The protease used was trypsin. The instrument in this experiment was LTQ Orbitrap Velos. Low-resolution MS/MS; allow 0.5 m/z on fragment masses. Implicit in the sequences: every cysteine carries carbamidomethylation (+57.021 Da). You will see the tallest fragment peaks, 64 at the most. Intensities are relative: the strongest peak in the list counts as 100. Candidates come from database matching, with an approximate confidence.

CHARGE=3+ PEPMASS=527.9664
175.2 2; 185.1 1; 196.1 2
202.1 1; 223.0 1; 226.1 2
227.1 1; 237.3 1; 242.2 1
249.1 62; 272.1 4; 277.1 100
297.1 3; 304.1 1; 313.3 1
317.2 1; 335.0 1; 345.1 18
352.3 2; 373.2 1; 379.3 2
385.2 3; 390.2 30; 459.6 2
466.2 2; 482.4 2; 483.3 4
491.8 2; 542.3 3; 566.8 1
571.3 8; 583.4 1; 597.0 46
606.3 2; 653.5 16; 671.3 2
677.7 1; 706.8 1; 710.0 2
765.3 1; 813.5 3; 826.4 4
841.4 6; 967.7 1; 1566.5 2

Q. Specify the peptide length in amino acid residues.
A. 13 residues in total.

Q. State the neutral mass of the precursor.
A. It comes to 1580.877 Da, via (m/z − 1.00728) × 3.

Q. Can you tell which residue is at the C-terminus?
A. R = arginine.

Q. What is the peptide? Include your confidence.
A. YLIPQALQLHTER - 99%

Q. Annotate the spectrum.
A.
175.2  y1
542.3  y4
272.1  y4++
597.0  y10++
653.5  y11++
710.0  y12++
277.1  b2
390.2  b3
249.1  a2

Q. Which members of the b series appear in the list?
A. b2 and b3.

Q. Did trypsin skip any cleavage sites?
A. None were missed.

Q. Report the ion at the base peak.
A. m/z 277.1 is identified as b2, representing the first 2 residues (YL), charge 1+.

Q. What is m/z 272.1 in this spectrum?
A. The ion observed at m/z 272.1 is y4++. It represents the last 4 residues (HTER), charge 2+.